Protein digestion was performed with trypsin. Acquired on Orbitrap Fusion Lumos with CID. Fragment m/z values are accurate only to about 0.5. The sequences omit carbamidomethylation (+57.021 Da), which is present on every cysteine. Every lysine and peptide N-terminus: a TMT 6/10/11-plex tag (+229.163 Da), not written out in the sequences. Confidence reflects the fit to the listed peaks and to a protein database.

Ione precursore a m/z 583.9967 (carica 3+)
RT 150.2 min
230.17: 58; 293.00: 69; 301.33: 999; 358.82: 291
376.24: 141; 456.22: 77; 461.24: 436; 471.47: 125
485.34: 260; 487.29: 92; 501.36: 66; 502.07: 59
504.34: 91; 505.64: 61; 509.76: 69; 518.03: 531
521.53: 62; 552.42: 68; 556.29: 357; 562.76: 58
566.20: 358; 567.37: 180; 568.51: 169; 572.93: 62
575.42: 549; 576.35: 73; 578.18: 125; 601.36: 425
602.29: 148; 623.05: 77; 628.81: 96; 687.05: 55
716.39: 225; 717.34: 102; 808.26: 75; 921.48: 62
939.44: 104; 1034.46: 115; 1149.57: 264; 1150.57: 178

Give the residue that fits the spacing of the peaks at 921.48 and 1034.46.
The two peaks differ by 112.98; this matches leucine or isoleucine (L/I), residue mass 113.08.

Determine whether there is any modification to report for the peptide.
No modification to report.

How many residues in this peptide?
11 residues.

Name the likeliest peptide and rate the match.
{"EYATNLLDPQK": "99%"}

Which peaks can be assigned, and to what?
y1+ = 376.24, y2+ = 504.34, y3+ = 601.36, y3++ = 301.33, y4+ = 716.39, y4++ = 358.82, b5+ = 808.26, b6+ = 921.48, b6++ = 461.24, b7+ = 1034.46, b7++ = 518.03, b8+ = 1149.57, b8++ = 575.42, y2-NH3+ = 487.29, b8-H2O++ = 566.20, prec-H2O+++ = 578.18, y3+ 13C = 602.29, y4+ 13C = 717.34, b8+ 13C = 1150.57

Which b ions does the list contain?
b5, b6, b7 and b8.

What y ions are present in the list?
y1, y2, y3 and y4.

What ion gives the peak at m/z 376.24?
m/z 376.24, ion y1+, the last residue (K), charge 1+.